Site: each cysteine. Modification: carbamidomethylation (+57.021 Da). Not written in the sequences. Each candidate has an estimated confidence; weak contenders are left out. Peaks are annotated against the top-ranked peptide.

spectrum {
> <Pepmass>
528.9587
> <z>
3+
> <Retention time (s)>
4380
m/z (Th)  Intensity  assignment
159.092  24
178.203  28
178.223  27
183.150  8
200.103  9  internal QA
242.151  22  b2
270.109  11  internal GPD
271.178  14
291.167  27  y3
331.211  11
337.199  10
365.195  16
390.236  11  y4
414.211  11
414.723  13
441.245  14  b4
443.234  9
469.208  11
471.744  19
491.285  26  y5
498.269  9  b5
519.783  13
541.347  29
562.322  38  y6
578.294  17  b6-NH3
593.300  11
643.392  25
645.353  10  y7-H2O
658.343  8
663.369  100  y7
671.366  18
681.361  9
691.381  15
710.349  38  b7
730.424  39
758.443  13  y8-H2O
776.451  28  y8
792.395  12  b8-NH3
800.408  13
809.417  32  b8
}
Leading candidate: LQAQGPDVLTATVSGK
Conf.: confident
PTMs: none; Formula: C68H117N19O24; Theoretical neutral mass: 1583.8519 Da; Error: +1.5 ppm; Matched intensity: 52%; Cleavages seen: 10 of 15; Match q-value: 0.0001; Stretches of unproven order: L1-Q2, A3-Q4, P6-D7, S14-K16

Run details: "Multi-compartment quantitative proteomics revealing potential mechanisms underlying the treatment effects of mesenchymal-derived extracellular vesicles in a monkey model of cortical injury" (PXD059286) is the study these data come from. The sample originates from Macaca mulatta. Sample conditions: material: depleted plasma; health: cortical injury of primary motor cortex; time: 14 days after injury (before second infusion). The protein sample was treated with trypsin for digestion. Tandem mass spectra were obtained on Orbitrap Fusion Lumos by means of HCD fragmentation.